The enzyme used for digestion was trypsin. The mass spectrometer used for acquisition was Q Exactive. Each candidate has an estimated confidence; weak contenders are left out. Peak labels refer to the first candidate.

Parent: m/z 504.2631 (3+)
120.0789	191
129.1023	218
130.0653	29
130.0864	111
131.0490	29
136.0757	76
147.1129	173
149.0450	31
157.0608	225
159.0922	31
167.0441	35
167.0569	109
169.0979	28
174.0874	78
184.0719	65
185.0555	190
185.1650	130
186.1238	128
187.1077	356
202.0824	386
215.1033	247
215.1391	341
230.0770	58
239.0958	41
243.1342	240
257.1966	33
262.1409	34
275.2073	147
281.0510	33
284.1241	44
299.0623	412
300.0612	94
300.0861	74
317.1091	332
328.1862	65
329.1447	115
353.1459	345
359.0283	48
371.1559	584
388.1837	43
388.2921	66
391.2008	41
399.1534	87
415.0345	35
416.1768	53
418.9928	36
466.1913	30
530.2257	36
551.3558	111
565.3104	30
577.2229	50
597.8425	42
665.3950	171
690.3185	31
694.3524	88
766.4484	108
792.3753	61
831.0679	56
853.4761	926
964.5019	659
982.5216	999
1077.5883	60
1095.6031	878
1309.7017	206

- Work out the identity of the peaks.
  147.1129 → y1
275.2073 → y2
388.2921 → y3
551.3558 → y4
665.3950 → y5
766.4484 → y6
853.4761 → y7
982.5216 → y8
1095.6031 → y9
597.8425 → y10²⁺
1309.7017 → y11
202.0824 → b2
317.1091 → b3
416.1768 → b4
129.1023 → y1-H2O
130.0864 → y1-NH3
257.1966 → y2-H2O
964.5019 → y8-H2O
1077.5883 → y9-H2O
184.0719 → b2-H2O
185.0555 → b2-NH3
300.0861 → b3-NH3
399.1534 → b4-NH3
174.0874 → a2
388.1837 → a4
187.1077 → int DV-CO
215.1033 → int DV
215.1391 → int IE-CO
230.0770 → int ND
243.1342 → int IE
328.1862 → int DVI
329.1447 → int NDV
391.2008 → int NYL
466.1913 → int STNY
136.0757 → imm(Y)

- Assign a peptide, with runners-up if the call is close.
  SNDVIESTNYLKK (0.99)

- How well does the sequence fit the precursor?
  The calculated m/z equals 504.2631; accordingly, the error equals 0.0 ppm.

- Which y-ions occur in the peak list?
  y1, y2, y3, y4, y5, y6, y7, y8, y9, y10 and y11.